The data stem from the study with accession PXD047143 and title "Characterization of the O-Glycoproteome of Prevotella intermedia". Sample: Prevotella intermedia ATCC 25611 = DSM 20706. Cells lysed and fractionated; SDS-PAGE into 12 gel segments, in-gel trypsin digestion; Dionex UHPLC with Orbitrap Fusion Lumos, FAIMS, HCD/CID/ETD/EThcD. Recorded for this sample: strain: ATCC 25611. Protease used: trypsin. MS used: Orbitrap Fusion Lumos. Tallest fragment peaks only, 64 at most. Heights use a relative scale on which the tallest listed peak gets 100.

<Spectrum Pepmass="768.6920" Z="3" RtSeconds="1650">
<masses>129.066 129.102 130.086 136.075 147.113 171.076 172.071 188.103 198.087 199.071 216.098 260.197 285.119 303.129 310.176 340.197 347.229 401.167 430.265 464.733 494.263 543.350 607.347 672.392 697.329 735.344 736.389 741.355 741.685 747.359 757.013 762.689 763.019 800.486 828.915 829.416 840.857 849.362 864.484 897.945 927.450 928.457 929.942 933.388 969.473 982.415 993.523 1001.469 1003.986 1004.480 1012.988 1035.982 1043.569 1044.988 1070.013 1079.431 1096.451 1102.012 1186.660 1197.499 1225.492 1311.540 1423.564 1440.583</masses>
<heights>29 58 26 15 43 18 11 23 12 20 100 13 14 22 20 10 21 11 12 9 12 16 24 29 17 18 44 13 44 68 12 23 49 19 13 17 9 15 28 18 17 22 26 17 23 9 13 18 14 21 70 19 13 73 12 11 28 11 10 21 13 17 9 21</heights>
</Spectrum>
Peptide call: unknown